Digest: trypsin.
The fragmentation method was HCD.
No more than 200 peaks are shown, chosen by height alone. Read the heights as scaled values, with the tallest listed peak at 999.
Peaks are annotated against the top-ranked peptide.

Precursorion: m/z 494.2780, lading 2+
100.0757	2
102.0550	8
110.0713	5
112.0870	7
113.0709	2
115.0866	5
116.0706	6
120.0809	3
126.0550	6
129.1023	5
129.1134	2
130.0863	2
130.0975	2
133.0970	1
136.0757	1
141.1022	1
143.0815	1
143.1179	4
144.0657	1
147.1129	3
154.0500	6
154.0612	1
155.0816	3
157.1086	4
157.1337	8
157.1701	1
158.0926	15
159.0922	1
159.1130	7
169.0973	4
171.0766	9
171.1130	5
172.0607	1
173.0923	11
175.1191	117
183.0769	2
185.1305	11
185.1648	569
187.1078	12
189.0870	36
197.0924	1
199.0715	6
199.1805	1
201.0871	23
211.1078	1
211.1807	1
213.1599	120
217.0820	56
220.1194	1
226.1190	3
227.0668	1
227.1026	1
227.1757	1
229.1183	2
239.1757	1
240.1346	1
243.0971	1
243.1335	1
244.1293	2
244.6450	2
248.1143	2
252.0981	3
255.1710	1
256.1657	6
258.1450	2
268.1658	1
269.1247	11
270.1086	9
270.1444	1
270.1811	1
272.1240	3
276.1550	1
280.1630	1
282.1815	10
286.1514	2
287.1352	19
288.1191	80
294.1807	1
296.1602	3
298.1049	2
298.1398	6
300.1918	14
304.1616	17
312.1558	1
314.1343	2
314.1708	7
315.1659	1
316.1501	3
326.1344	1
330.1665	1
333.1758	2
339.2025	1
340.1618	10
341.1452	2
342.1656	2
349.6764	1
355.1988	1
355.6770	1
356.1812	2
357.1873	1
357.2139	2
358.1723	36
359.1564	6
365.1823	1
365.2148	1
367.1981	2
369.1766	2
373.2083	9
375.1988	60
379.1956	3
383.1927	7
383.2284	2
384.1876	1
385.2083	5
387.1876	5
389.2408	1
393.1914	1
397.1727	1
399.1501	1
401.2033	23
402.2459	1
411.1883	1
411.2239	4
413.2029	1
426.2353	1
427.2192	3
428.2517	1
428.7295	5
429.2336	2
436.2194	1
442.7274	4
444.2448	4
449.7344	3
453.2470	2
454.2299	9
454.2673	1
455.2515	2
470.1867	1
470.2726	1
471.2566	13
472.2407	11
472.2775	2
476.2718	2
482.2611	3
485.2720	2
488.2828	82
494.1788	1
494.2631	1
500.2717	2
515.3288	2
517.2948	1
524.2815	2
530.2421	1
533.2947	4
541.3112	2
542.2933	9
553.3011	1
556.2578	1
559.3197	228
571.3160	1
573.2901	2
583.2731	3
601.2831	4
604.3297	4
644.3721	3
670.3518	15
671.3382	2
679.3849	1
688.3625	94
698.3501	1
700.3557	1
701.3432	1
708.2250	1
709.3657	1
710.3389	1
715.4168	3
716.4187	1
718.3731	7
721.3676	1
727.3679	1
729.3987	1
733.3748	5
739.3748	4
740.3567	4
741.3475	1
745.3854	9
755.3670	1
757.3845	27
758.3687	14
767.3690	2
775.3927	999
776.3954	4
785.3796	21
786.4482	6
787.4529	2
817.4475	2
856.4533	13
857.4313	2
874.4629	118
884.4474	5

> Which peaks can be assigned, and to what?
m/z 175.1191: y1 +R
m/z 304.1616: y2 +E
m/z 375.1988: y3 +A
m/z 488.2828: y4 +L
m/z 244.6450: y4^2
m/z 559.3197: y5 +A
m/z 280.1630: y5^2
m/z 688.3625: y6 +E
m/z 775.3927: y7 +S
m/z 874.4629: y8 +V
m/z 213.1599: b2 +LV
m/z 300.1918: b3 +S
m/z 500.2717: b5 +EA
m/z 157.1086: y1-H2O
m/z 158.0926: y1-NH3
m/z 286.1514: y2-H2O
m/z 287.1352: y2-NH3
m/z 357.1873: y3-H2O
m/z 358.1723: y3-NH3
m/z 470.2726: y4-H2O
m/z 471.2566: y4-NH3
m/z 541.3112: y5-H2O
m/z 542.2933: y5-NH3
m/z 670.3518: y6-H2O
m/z 671.3382: y6-NH3
m/z 757.3845: y7-H2O
m/z 758.3687: y7-NH3
m/z 379.1956: y7-H2O^2
m/z 856.4533: y8-H2O
m/z 857.4313: y8-NH3
m/z 428.7295: y8-H2O^2
m/z 282.1815: b3-H2O
m/z 411.2239: b4-H2O
m/z 482.2611: b5-H2O
m/z 185.1648: a2
m/z 472.2775: a5
m/z 485.2720: parent-H2O^2
m/z 157.1337: AL-CO internal
m/z 159.1130: VS-CO internal
m/z 169.0973: VS-H2O internal
m/z 185.1305: AL internal
m/z 187.1078: VS internal
m/z 189.0870: SE-CO internal
m/z 199.0715: SE-H2O internal
m/z 217.0820: SE internal
m/z 256.1657: ALA internal
m/z 270.1086: SEA-H2O internal
m/z 288.1191: SEA internal
m/z 296.1602: EAL-H2O internal
m/z 298.1398: VSE-H2O internal
m/z 314.1708: EAL internal
m/z 316.1501: VSE internal
m/z 385.2083: EALA internal
m/z 387.1876: VSEA internal
m/z 401.2033: SEAL internal
m/z 102.0550: immonium E
m/z 112.0870: immonium R-NH3
m/z 129.1134: immonium R
m/z 429.2336: y8-H2O^2+i
m/z 776.3954: y7+i

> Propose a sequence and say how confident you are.
LVSEALAER [0.99]
Likely also present: AEAAEINLR/2 at m/z 493.77, with b2 201.0871, b3 272.1240, y3 402.2459, y4 515.3288, y5 644.3721, y7 786.4482